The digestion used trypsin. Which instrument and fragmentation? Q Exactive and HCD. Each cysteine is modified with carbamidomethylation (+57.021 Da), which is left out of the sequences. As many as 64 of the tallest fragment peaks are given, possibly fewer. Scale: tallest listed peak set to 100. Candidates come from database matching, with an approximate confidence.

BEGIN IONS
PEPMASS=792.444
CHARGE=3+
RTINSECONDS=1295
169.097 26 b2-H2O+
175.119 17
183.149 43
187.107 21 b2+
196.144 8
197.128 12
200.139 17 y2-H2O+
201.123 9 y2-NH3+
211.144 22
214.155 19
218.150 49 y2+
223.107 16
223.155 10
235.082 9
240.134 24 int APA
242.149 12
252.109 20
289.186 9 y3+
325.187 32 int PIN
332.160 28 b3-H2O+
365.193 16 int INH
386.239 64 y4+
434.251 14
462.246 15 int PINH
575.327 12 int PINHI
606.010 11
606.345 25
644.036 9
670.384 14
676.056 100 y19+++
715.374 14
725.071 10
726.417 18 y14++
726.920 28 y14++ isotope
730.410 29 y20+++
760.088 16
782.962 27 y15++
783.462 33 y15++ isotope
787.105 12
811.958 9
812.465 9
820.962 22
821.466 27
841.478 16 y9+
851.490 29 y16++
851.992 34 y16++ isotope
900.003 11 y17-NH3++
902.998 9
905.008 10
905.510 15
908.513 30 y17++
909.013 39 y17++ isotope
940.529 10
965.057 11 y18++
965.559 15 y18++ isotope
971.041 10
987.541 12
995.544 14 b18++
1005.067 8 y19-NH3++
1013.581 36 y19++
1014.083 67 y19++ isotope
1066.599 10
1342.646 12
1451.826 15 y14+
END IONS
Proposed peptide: VSYPINHIQNIVRPISSAPAAK
Certainty: almost certain
Modified residues: none
Molecular formula: C107H175N31O30
Theoretical neutral mass: 2374.3121 Da
Intensity explained: 65%
Cleavages seen: 11 of 21
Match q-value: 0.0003
Neutral mass: 2374.310 Da